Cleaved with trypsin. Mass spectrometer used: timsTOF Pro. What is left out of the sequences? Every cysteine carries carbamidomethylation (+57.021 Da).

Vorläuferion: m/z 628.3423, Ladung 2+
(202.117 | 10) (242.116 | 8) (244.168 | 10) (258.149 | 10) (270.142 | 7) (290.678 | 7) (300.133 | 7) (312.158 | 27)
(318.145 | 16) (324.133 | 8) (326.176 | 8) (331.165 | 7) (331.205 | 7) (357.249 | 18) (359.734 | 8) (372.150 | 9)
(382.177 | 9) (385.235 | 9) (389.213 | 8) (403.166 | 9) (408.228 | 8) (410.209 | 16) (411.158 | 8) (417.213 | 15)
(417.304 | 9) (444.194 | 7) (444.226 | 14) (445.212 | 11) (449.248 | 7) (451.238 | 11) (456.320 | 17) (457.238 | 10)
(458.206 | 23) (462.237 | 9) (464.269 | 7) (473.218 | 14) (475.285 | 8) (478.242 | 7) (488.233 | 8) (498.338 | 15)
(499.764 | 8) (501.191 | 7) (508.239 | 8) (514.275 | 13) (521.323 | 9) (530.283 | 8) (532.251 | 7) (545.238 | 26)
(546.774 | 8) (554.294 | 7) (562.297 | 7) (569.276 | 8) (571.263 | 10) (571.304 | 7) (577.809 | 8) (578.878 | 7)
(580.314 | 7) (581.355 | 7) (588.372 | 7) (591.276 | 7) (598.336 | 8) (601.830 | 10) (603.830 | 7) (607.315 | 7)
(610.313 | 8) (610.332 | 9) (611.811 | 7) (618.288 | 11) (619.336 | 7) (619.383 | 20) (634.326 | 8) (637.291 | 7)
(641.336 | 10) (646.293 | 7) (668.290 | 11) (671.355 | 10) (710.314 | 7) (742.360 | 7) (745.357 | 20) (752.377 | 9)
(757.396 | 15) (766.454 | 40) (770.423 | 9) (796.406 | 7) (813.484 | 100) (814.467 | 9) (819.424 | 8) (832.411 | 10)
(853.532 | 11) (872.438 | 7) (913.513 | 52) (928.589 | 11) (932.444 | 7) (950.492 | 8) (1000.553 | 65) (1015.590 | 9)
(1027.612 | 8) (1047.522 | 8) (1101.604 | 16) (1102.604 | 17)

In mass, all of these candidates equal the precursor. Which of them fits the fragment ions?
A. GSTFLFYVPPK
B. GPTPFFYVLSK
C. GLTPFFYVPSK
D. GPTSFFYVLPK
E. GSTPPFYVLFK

Choice D (GPTSFFYVLPK). Matches (b and y ions) = 1 for A, 2 for B, 0 for C, 9 for D and 1 for E.

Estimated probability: 99%
Assigned peaks: 1000.55 y8 | 913.51 y7 | 766.45 y6 | 545.24 internal-SFFY | 458.21 internal-FFY | 619.38 y5 | 357.25 y3 | 456.32 y4 | 1102.60 y9 M+1 | 410.21 internal-FYV | 1101.60 y9 | 244.17 y2 | 382.18 internal-SFF | 619.34 precursor-H2O^2+ | 637.29 b6